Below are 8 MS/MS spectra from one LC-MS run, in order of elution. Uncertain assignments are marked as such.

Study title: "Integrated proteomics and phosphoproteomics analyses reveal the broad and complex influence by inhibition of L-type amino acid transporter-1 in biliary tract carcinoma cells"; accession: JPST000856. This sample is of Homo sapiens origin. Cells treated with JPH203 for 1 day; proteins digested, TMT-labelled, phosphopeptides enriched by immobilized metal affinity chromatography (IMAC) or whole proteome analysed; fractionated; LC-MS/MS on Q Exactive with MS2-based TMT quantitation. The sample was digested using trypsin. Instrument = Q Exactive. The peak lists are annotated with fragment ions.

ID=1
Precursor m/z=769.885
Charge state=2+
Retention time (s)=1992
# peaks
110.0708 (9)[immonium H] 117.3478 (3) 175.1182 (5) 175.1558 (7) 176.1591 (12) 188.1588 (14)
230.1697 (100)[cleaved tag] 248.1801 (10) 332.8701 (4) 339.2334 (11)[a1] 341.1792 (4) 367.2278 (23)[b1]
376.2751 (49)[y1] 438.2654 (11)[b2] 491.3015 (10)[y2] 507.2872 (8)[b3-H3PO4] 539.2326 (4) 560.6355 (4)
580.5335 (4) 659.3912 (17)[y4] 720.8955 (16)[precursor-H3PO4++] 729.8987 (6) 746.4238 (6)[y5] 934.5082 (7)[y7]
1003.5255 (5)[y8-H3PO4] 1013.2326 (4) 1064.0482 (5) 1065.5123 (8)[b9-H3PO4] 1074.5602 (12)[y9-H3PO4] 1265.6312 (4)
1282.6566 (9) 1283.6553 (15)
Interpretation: [TMT6plex]-HAS[Phospho]TSSPADK[TMT6plex] (confidence 85%) or [TMT6plex]-HASTS[Phospho]SPADK[TMT6plex] (confidence 5%)
Elemental formula: C56[13C]8H106N15[15N]2O24P
Source protein: E3 ubiquitin-protein ligase UBR4 (UBR4, Q5T4S7)
Position in protein: 1758-1767

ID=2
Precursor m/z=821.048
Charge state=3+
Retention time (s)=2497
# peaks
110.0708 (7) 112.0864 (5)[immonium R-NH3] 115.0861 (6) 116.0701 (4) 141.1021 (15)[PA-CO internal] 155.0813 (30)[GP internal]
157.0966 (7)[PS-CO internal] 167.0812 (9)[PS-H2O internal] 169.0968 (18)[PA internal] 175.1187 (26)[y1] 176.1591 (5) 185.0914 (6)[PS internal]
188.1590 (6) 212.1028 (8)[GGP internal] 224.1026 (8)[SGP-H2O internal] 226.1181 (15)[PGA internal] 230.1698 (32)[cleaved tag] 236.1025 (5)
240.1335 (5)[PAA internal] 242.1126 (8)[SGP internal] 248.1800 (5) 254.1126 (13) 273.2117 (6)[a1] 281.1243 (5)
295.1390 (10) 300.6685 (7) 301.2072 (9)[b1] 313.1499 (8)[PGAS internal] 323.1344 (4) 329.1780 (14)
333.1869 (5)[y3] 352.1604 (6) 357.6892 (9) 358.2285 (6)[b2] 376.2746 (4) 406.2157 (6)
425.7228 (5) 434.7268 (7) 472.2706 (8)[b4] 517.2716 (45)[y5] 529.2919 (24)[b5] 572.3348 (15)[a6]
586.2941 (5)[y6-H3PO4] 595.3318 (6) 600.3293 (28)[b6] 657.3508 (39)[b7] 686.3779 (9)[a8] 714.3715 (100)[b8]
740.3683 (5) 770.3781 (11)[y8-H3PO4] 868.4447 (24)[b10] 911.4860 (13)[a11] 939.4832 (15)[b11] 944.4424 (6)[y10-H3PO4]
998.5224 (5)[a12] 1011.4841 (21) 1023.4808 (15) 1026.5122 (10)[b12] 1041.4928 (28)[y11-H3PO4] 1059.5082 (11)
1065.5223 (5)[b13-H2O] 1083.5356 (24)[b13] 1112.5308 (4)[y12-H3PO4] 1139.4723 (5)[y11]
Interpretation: [TMT6plex]-AGGGGAGGPGASGPAAPSSPSS[Phospho]PSSAR (confidence 95%)
Elemental formula: C94[13C]4H159N31[15N]O40P
Source protein: Ubiquitin carboxyl-terminal hydrolase 31 (USP31, Q70CQ4)
Position in protein: 33-59

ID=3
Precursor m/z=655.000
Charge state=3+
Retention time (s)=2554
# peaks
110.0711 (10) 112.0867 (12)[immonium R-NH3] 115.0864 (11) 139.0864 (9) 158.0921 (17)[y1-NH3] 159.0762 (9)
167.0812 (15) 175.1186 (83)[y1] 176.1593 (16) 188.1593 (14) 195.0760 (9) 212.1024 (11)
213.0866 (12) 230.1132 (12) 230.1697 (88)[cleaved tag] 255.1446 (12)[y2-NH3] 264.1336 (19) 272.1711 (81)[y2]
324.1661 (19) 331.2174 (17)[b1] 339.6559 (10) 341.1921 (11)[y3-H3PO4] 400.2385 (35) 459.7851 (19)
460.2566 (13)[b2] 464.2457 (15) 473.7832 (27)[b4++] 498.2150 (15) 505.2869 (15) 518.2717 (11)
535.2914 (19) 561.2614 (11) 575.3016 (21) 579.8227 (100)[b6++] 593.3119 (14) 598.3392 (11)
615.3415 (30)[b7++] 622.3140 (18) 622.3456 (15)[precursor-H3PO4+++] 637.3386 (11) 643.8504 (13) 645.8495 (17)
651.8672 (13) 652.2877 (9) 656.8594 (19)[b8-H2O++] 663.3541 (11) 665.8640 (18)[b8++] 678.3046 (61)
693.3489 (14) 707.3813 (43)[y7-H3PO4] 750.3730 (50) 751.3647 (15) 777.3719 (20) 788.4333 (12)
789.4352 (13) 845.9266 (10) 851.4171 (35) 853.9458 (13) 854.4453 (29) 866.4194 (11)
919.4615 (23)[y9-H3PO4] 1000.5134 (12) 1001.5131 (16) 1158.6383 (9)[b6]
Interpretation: [TMT6plex]-TEK[TMT6plex]EPDATPPS[Phospho]PR (confidence 95%)
Elemental formula: C76[13C]8H138N19[15N]2O30P
Source protein: DNA excision repair protein ERCC-5 (ERCC5, P28715)
Position in protein: 331-343

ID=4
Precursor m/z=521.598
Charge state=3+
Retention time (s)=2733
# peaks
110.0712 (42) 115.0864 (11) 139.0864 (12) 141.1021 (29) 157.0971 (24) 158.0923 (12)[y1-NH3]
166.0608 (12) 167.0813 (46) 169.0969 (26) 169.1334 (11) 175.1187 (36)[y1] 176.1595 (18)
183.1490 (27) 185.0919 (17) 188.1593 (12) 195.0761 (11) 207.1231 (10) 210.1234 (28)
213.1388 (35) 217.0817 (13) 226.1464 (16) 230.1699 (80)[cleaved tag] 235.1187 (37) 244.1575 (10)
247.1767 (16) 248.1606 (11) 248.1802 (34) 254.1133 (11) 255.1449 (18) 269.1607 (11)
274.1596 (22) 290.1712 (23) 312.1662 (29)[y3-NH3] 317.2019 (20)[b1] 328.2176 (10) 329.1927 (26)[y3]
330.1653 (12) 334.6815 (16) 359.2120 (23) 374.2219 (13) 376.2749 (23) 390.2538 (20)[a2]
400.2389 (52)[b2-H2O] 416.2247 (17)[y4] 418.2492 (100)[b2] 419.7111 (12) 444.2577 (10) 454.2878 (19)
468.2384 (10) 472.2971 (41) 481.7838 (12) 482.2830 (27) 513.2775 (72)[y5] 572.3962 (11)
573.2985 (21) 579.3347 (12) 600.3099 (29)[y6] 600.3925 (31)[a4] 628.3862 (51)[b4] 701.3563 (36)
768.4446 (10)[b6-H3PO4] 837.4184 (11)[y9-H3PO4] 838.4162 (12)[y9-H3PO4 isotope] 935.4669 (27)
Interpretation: [TMT6plex]-STPLAS[Phospho]PSPSPGR (confidence 98%)
Elemental formula: C61[13C]4H109N17[15N]O24P
Source protein: Protein ELYS (AHCTF1, Q8WYP5)
Position in protein: 1209-1221

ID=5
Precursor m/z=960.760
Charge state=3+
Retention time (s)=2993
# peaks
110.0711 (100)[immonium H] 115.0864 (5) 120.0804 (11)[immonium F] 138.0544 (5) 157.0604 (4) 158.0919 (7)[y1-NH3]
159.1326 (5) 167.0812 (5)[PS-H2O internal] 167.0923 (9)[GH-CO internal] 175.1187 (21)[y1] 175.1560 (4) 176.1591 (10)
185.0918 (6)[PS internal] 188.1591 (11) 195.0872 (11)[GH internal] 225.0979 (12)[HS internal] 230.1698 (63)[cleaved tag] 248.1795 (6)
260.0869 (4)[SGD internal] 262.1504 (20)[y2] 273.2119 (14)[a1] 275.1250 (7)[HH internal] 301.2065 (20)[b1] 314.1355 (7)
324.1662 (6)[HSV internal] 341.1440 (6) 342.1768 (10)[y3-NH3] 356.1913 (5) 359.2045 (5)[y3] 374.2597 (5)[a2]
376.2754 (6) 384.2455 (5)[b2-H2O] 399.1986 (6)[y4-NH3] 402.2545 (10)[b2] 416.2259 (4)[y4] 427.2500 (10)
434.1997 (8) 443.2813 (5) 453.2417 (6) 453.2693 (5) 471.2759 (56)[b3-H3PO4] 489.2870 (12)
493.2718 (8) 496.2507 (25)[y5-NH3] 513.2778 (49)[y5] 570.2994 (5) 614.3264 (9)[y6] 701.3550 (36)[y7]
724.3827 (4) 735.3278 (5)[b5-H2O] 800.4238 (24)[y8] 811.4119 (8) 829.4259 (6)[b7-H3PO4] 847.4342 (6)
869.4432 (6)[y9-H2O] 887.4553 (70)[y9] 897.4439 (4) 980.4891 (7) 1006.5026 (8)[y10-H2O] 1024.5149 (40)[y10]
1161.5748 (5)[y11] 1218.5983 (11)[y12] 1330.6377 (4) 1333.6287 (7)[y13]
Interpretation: [TMT6plex]-ATS[Phospho]PSSSVSGDFDDGHHSVSTPGPSR (confidence 45%) or [TMT6plex]-ATSPSSSVS[Phospho]GDFDDGHHSVSTPGPSR (confidence 30%) or [TMT6plex]-ATSPS[Phospho]SSVSGDFDDGHHSVSTPGPSR (confidence 10%) or [TMT6plex]-ATSPSS[Phospho]SVSGDFDDGHHSVSTPGPSR (confidence 5%)
Source protein: Protein polybromo-1 (PBRM1, Q86U86)
Position in protein: 8-33

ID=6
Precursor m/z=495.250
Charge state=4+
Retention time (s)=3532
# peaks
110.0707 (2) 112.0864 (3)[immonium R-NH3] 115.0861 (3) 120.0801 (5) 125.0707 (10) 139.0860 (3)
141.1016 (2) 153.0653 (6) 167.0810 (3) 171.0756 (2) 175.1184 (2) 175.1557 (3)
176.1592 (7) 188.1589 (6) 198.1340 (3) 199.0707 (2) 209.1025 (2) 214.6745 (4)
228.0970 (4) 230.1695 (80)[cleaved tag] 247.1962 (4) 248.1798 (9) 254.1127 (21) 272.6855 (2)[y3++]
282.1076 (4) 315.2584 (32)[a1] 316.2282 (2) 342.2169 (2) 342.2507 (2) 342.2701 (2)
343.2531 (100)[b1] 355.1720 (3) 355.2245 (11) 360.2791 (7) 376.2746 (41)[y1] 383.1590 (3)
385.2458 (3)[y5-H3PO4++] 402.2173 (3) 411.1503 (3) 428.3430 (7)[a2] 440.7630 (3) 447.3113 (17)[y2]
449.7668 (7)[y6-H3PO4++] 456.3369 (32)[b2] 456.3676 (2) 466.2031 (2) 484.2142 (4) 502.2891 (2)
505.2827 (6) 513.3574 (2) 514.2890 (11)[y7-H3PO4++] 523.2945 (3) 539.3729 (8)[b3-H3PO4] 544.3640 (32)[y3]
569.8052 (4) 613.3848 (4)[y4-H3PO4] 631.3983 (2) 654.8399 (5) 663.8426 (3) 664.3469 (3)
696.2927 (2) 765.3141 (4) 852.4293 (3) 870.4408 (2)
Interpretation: [TMT6plex]-LIT[Phospho]SEEERS[Phospho]PAK[TMT6plex] (confidence 70%) or [TMT6plex]-LITS[Phospho]EEERS[Phospho]PAK[TMT6plex] (confidence 25%)
Source protein: TP53-binding protein 1 (TP53BP1, Q12888)
Position in protein: 1670-1681

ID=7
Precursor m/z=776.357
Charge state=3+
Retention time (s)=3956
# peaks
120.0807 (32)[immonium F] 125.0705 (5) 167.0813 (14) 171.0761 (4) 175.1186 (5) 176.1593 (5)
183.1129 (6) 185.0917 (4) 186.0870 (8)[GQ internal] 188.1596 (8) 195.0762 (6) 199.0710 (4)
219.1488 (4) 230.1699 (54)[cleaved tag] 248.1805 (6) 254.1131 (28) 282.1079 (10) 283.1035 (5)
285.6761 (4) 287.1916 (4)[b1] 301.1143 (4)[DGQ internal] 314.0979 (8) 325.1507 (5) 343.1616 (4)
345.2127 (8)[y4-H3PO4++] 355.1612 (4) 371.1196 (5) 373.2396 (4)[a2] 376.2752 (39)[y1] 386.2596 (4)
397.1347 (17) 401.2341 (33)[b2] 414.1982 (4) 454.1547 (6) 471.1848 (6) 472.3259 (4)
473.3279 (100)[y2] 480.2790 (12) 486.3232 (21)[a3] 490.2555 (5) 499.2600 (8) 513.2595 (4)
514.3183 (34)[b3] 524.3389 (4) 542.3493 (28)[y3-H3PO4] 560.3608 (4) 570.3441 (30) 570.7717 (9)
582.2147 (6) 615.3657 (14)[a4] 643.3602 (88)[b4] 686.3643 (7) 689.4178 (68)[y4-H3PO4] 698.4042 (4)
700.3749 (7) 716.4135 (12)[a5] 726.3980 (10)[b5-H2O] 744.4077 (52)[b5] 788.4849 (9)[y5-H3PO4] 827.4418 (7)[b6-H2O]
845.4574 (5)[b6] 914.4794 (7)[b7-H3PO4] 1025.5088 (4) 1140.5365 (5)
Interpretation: [TMT6plex]-GNIETTS[Phospho]EDGQVFS[Phospho]PK[TMT6plex] (confidence 95%)
Elemental formula: C88[13C]8H155N21[15N]2O39P2
Source protein: Zinc finger CCCH domain-containing protein 13 (ZC3H13, Q5T200)
Position in protein: 980-995

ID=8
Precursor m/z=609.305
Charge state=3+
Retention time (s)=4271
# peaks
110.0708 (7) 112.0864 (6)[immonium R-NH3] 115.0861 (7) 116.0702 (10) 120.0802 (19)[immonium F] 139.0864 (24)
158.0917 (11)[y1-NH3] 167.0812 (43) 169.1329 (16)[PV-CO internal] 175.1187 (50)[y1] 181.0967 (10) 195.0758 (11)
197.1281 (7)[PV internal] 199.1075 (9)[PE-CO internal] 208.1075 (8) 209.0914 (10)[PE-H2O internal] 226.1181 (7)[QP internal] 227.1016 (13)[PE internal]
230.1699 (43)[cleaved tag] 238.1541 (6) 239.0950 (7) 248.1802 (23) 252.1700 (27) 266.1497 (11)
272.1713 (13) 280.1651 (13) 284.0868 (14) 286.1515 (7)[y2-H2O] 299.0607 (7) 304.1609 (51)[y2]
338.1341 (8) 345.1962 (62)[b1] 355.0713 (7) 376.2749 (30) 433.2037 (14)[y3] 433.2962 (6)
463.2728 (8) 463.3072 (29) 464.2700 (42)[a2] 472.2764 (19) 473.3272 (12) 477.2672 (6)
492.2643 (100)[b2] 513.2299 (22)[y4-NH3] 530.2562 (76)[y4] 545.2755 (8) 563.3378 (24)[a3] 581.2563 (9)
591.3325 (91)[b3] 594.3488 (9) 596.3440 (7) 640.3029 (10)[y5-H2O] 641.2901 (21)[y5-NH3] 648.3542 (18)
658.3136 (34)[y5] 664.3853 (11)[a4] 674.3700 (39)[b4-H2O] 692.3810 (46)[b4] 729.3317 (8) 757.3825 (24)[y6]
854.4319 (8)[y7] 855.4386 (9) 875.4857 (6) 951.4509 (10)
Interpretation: [TMT6plex]-DFVTIS[Phospho]PVQPEER (confidence 99%)
Elemental formula: C75[13C]4H126N18[15N]O28P
Source protein: ATP-dependent DNA helicase PIF1 (PIF1, Q9H611)
Position in protein: 146-158